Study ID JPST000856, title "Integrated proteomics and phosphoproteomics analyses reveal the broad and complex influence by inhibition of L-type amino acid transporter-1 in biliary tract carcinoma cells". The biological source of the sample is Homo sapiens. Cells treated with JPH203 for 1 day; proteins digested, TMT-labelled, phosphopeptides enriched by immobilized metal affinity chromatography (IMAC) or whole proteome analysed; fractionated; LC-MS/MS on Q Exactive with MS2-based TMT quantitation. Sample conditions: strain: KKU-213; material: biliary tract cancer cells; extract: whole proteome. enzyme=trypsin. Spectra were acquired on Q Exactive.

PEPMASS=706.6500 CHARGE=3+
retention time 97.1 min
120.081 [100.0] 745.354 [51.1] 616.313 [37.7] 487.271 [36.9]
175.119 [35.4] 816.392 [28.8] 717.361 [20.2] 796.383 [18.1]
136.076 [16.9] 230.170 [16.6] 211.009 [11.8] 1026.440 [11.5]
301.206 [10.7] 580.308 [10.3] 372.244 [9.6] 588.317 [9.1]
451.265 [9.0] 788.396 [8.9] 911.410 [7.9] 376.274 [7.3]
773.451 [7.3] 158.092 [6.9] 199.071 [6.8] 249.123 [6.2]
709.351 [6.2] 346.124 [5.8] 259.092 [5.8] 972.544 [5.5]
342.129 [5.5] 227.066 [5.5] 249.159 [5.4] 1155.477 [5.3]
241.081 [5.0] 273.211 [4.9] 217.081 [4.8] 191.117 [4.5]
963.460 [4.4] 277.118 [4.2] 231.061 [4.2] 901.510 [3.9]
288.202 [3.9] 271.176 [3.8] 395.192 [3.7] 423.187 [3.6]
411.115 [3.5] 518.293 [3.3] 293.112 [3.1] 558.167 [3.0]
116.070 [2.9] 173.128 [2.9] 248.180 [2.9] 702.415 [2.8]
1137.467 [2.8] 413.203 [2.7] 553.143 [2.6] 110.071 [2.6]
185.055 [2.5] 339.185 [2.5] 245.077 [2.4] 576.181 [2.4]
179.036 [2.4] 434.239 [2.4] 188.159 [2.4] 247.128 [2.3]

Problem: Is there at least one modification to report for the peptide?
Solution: Modified: yes (a TMT 6/10/11-plex tag on the N-terminus and deamidation on N10).

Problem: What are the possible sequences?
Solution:
#1 [+229.1629]-AADEEAFEDN[+0.9840]SEEYIR | almost certain

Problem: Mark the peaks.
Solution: F immonium 120.08; Y immonium 136.08; y(1)-NH3 158.09; y(1) 175.12; SE-H2O internal 199.07; SE internal 217.08; DE-H2O internal 227.07; tag ion 230.17; DN[+0.9840] internal 231.06; EE-H2O internal 241.08; DE internal 245.08; FE-CO internal 249.12; EE internal 259.09; y(2)-NH3 271.18; a(1) 273.21; FE internal 277.12; y(2) 288.20; EY internal 293.11; b(1) 301.21; SEE internal 346.12; b(2) 372.24; y(3)-NH3 434.24; y(3) 451.27; b(3) 487.27; y(4) 580.31; a(4) 588.32; b(4) 616.31; y(5) 709.35; a(5) 717.36; b(5) 745.35; a(6) 788.40; y(6) 796.38; b(6) 816.39; y(7) 911.41; b(7) 963.46; y(8) 1026.44; y(9)-H2O 1137.47; y(9) 1155.48

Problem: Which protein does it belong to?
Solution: Exportin-2 (CSE1L, P55060), residues 356 to 371.

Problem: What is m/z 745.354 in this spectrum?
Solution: The signal at m/z 745.354 is annotated b(5): the first 5 residues (AADEE), charge 1+.

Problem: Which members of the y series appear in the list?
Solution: y1, y2, y3, y4, y5, y6, y7, y8 and y9.

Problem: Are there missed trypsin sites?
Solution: The peptide contains none.